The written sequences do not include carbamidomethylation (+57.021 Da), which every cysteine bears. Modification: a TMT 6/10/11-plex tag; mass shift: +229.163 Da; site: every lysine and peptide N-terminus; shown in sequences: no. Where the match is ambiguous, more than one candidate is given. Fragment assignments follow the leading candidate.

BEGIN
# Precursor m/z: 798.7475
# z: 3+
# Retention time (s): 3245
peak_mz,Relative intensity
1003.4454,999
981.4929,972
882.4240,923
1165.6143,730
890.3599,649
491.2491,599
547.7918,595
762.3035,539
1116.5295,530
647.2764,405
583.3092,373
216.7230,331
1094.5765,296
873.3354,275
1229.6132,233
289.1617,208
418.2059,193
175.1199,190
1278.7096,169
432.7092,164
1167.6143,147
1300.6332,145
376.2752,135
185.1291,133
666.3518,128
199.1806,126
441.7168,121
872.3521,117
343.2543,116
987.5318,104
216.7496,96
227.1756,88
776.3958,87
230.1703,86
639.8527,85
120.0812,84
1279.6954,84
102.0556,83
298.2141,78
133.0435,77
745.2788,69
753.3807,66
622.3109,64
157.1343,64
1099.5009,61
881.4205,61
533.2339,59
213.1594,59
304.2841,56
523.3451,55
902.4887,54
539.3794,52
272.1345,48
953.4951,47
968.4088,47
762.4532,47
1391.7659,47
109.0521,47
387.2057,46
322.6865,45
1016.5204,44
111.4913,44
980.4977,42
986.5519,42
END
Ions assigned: Imm-E = 102.06; Imm-C(cam) = 133.04; internal-LA-CO = 157.13; y1 = 175.12; internal-LA = 185.13; internal-IL-CO = 199.18; internal-VL = 213.16; internal-IL = 227.18; intact tag = 230.17; y2-NH3 = 272.13; y2 = 289.16; internal-LAI = 298.21; b1 = 343.25; y3 = 418.21; y4 = 533.23; y5 = 647.28; b3 = 666.35; y6-NH3 = 745.28; b4 = 753.38; y6 = 762.30; y7-H2O = 872.35; y7-NH3 = 873.34; b5 = 882.42; y7 = 890.36; a6 = 953.50; b6 = 981.49; y8 = 1003.45; b7 = 1094.58; y9-NH3 = 1099.50; y9 = 1116.53; b8 = 1165.61; y10 = 1229.61; b9 = 1278.71
Top hit: LYCSEVLAILLQDNDENR (very strong)
PTMs: only the fixed ones; Calculated mass: 2393.2100 Da; Precursor error: +4.5 ppm; Observed mass: 2393.221 Da

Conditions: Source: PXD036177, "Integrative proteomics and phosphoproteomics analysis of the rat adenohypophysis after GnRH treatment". Organism of origin: Rattus norvegicus. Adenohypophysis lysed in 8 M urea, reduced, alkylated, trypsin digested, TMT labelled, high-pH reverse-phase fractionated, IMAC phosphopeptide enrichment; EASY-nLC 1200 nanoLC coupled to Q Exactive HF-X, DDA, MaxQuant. Sample conditions: material: adenohypophysis; multiplexed conditions: negative control and GnRH (gonadorelin) treated. Proteolytic enzyme: trypsin. Which fragmentation method? HCD.